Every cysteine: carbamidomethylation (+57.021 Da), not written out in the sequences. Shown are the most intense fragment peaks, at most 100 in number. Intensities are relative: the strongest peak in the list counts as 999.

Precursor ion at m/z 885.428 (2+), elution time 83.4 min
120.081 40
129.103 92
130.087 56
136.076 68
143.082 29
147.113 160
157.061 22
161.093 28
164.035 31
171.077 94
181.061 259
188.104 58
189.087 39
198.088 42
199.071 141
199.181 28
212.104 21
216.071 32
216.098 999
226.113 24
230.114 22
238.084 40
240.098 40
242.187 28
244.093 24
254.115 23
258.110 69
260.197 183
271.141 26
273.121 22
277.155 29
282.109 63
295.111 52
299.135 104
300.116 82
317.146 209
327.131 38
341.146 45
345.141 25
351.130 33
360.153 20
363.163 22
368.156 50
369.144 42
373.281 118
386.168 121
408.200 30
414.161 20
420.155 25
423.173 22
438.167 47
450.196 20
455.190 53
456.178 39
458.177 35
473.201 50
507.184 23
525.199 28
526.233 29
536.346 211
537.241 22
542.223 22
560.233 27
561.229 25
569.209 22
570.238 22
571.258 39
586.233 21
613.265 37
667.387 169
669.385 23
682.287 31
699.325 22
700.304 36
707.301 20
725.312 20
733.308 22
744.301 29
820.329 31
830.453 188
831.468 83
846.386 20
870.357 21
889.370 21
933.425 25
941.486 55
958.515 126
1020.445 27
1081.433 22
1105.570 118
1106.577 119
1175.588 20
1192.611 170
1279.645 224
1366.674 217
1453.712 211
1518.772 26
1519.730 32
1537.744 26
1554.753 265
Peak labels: 216.10 [b2]; 1554.75 [y13]; 1279.65 [y10]; 1366.67 [y11]; 536.35 [y4]; 1453.71 [y12]; 317.15 [b3]; 830.45 [y6]; 260.20 [y2]; 1192.61 [y9]; 667.39 [y5]; 147.11 [y1]; 199.07 [b2-NH3]; 958.52 [y7]; 386.17 [b4-H2O]; 1106.58 [y8 iso1]; 373.28 [y3]; 1105.57 [y8]; 299.14 [b3-H2O]; 171.08 [int. TS-H2O]; 129.10 [y1-H2O]; 300.12 [b3-NH3]; 136.08 [imm. Y]; 188.10 [a2]; 130.09 [y1-NH3]; 941.49 [y7-NH3]; 295.11 [int. YM]; 473.20 [b5-H2O]; 198.09 [b2-H2O]; 120.08 [imm. F]; 571.26 [int. YMYL]; 189.09 [int. TS]; 458.18 [int. YMY]; 526.23 [int. SFQY]; 277.16 [int. YL]; 242.19 [y2-H2O]; 161.09 [int. TS-CO]; 560.23 [b6-H2O]; 230.11 [int. QT]; 423.17 [int. QYM]; 570.24 [int. FQYM]; 586.23 [int. QYMY]; 212.10 [int. QT-H2O]; 450.20 [int. SSFQ]; 1175.59 [y9-NH3]
Proposed peptide: SQTSSSSFQYMYLLK [0.99]
Molecular formula: C79H120N18O26S
Explained intensity: 73%
Species: Homo sapiens
Neutral mass: 1768.841 Da
Cleavage: one end was not made by the enzyme
Order not fixed by the main ion series: S1-Q2

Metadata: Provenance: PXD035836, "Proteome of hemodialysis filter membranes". The biological source of the sample is Homo sapiens. Sample conditions: material: hemodialysis membrane eluate; clinical group: end stage renal disease; treatment: hemodialysis; extract: chaotropic buffer elution; time: day 5; method: Orbitrap Exploris 480 with FAIMS. Digestion of the proteins employed trypsin. Ion dissociation was performed by HCD.